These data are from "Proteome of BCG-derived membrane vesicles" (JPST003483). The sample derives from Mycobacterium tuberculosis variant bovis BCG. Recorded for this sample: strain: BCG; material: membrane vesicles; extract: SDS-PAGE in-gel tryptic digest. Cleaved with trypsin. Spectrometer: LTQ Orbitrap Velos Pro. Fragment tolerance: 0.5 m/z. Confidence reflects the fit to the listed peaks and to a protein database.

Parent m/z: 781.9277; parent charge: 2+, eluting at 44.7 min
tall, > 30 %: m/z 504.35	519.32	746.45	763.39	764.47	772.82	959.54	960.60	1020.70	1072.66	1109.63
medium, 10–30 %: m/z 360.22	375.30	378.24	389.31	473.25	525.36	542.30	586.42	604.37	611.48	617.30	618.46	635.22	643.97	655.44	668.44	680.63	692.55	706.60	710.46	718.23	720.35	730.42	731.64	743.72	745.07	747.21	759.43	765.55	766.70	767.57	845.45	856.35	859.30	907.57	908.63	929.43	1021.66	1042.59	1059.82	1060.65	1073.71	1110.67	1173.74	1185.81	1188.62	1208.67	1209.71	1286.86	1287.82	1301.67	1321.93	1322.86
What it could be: {"FETLLNDLLEISR": 0.99}
Molecular formula: C70H115N17O23
Intensity explained: 41%
Bonds covered: 10 of 12
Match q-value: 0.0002
Protein match: Sensor histidine kinase MtrB (mtrB, P9WGK9)
Taxon: Mycobacterium tuberculosis
Precursor neutral mass: 1561.841 Da
Order taken from the database: F1-E2, S12-R13
Ion assignments: b3-H2O 360.22, y3 375.30, b3 378.24, b4-H2O 473.25, y4 504.35, b5-H2O 586.42, b5 604.37, y5 617.30, y5 M+1 618.46, y11^2 643.97, y6 730.42, precursor-H2O^2 772.82, y7 845.45, b8-NH3 929.43, y8 959.54, y8 M+1 960.60, b9-NH3 1042.59, y9 1072.66, y9 M+1 1073.71, y10 1185.81, b10 1188.62, y11 1286.86, y11 M+1 1287.82, b11 1301.67